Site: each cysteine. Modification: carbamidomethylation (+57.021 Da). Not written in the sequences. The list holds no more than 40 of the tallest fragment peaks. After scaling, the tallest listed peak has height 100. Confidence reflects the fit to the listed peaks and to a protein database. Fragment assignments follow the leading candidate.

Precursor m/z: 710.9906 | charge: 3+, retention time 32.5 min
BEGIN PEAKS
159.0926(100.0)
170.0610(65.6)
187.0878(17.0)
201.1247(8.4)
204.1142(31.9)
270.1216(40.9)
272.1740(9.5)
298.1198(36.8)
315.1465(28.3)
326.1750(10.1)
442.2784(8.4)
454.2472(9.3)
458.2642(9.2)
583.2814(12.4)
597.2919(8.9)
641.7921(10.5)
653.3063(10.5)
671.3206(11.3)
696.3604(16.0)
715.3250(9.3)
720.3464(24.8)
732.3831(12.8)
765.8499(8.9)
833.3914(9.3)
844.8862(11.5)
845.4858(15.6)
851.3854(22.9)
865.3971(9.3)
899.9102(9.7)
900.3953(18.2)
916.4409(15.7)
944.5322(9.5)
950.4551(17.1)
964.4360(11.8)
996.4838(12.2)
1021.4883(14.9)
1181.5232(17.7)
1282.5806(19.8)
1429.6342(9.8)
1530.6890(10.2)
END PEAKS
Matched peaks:
| m/z | ion |
|---|---|
| 270.1216 | y2 |
| 454.2472 | y4 |
| 583.2814 | y5 |
| 720.3464 | y6 |
| 851.3854 | y7 |
| 1021.4883 | y9 |
| 1282.5806 | y11 |
| 641.7921 | y11²⁺ |
| 1429.6342 | y12 |
| 715.3250 | y12²⁺ |
| 1530.6890 | y13 |
| 765.8499 | y13²⁺ |
| 844.8862 | y15²⁺ |
| 315.1465 | b2 |
| 950.4551 | b8 |
| 1181.5232 | b10 |
| 899.9102 | y16-H2O²⁺ |
| 900.3953 | y16-NH3²⁺ |
| 964.4360 | y17-NH3²⁺ |
| 298.1198 | b2-NH3 |
| 159.0926 | imm W |
Proposed peptides: {"WQQGTTFTCAVMHEALHN": 0.99}
Molecular formula: C92H135N27O28S2 | Theoretical neutral mass: 2129.9411 Da | Matched intensity: 60% | Backbone bonds with an ion: 13 of 17 | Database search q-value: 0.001 | Neutral mass: 2129.950 Da | Specificity: one end was not made by the enzyme | Order taken from the database: W1-Q2, G4-T5, A15-L16, H17-N18

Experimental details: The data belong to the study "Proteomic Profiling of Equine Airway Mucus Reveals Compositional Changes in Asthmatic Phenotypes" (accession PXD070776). Origin (species): Equus caballus. The study asks how the protein composition of airway mucus changes in equine asthma. Mucus was isolated from bronchoalveolar lavage fluid of healthy horses and of horses with mild to moderate or severe asthma, mostly in technical triplicate, and quantified by label-free proteomics. Recorded for this sample: material: airway mucus from bronchoalveolar lavage fluid; extract: Alcian Blue precipitated mucus pellet, FASP tryptic digest. The digesting enzyme was trypsin. Which instrument and fragmentation? Q Exactive HF and HCD.